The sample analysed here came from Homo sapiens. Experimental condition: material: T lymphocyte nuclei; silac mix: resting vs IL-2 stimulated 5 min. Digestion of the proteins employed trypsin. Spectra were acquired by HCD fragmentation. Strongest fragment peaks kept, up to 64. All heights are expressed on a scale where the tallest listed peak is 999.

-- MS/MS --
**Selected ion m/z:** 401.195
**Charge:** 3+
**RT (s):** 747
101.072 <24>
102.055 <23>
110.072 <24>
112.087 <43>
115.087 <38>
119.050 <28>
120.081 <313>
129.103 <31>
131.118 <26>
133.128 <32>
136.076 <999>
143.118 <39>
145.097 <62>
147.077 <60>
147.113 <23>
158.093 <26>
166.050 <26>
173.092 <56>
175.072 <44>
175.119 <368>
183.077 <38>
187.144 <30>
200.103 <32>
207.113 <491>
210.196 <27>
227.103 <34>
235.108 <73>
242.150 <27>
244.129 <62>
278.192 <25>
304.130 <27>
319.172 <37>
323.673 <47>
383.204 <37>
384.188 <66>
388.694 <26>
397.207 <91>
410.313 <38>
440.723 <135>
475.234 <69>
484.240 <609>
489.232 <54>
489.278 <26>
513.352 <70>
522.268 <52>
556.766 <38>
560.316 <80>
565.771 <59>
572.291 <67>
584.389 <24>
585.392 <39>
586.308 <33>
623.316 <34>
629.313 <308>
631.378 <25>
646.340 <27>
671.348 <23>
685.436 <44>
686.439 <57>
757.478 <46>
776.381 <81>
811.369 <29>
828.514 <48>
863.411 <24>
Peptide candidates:
  AYSSFGGGRGSR (confidence 0.99)
Monoisotopic mass: 1200.5636 Da; Intensity explained: 73%; Cleavages seen: 7 of 11; Source protein: Eukaryotic translation initiation factor 4H (EIF4H, Q15056); Location: 11-22; Order taken from the database: G6-R9, G10-S11
Assignments:
112.087,imm. R-NH3
120.081,imm. F
136.076,imm. Y
147.077,internal SS-CO
158.093,y1-NH3
175.072,internal SS
175.119,y1
207.113,a2
235.108,b2
304.130,b3-H2O
319.172,y3
323.673,y7++
388.694,y8-NH3++
397.207,y8++
440.723,y9++
475.234,y10-H2O++
484.240,y10++
556.766,y11-H2O++
565.771,y11++
572.291,y6-NH3
629.313,y7-NH3
646.340,y7
776.381,y8-NH3
863.411,y9-NH3